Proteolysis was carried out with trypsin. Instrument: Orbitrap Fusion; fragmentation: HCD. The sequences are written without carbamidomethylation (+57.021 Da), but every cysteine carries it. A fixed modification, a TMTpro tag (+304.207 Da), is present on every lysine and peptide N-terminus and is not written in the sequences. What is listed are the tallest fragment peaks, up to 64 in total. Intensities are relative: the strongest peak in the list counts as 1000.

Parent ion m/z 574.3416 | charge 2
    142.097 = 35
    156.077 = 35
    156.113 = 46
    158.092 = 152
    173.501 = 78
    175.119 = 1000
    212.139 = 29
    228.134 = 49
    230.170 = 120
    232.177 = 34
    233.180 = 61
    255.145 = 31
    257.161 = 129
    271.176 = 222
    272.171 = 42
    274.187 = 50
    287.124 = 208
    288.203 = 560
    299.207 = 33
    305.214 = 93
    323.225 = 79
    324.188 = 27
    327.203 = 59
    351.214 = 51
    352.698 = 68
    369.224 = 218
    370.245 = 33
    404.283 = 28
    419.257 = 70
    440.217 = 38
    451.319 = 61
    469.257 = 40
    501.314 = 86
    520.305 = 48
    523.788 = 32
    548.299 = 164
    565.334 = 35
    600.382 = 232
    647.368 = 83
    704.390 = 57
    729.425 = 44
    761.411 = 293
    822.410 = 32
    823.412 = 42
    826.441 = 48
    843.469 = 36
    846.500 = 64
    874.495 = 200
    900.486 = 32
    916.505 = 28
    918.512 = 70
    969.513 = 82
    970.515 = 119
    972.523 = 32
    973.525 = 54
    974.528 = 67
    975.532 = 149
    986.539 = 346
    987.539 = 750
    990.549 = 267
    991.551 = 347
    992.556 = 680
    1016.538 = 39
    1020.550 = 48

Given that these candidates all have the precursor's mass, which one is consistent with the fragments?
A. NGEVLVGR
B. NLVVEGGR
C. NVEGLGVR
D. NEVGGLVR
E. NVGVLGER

NEVGGLVR, option D.

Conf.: almost certain, 99%
Labelled peaks: 175.12 y1; 274.19 y2; 501.31 y5; 600.38 y6; 729.43 y7; 419.26 b1; 548.30 b2; 647.37 b3; 704.39 b4; 761.41 b5; 874.50 b6; 158.09 y1-NH3; 257.16 y2-NH3; 370.25 y3-NH3; 520.31 a2; 846.50 a6; 565.33 precursor-H2O^2+; 228.13 int GGL; 327.20 int VGGL; 305.21 cleaved tag